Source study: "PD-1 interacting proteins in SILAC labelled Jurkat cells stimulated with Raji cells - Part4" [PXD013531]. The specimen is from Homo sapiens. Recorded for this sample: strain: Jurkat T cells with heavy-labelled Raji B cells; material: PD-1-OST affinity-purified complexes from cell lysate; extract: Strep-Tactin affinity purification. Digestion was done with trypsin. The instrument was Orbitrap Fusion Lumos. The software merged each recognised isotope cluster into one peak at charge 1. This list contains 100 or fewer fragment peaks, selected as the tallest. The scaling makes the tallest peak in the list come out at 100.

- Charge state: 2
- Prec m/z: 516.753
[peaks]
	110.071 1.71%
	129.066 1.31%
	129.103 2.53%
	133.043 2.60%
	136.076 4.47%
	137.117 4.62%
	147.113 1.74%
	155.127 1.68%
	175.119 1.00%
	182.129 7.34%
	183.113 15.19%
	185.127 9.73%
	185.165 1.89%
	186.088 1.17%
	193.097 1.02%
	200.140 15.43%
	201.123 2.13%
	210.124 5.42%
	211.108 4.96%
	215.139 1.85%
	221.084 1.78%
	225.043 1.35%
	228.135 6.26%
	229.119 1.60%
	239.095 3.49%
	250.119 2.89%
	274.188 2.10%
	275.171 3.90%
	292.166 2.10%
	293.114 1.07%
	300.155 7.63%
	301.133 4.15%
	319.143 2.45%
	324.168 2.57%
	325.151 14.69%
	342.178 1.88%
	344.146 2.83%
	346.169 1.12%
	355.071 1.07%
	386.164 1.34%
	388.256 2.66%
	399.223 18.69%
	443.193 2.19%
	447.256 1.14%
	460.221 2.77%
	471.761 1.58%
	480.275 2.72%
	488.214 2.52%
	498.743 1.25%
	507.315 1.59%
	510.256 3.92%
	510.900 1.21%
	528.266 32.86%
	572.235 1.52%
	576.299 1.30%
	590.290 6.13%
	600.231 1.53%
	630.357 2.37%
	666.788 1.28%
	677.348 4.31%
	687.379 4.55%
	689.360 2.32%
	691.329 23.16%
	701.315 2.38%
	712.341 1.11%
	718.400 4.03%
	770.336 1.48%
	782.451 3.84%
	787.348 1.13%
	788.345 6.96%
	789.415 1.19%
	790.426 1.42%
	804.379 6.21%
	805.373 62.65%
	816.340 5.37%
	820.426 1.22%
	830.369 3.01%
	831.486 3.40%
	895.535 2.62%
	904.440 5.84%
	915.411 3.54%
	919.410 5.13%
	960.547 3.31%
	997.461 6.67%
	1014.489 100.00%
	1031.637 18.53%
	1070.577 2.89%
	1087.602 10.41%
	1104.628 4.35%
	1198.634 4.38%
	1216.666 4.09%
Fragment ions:
| m/z | ion |
|---|---|
| 136.076 | immonium Y |
| 185.127 | y1 |
| 200.140 | a2 |
| 201.123 | int(EV-CO) |
| 210.124 | b2-H2O |
| 211.108 | b2-NH3 |
| 228.135 | b2 |
| 229.119 | int(EV) |
| 293.114 | int(YE) |
| 300.155 | y2 |
| 324.168 | b3-H2O |
| 325.151 | b3-NH3 |
| 342.178 | b3 |
| 344.146 | int(EVD) |
| 346.169 | y5 2+ |
| 399.223 | y3 |
| 488.214 | b4-NH3 |
| 510.256 | y4-H2O |
| 528.266 | y4 |
| 691.329 | y5 |
| 788.345 | y6-NH3 |
| 805.373 | y6 |
| 830.369 | b7-H2O |
| 904.440 | y7 |
Proposed peptide: QVNYEVDR[Label:13C(6)15N(4)]
How sure: 0.99
Modifications: a heavy SILAC label on R8
Formula: C37[13C]6H67N9[15N]4O16
Share of listed intensity explained: 44%
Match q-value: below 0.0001
Taxon: Homo sapiens
Order not fixed by the main ion series: none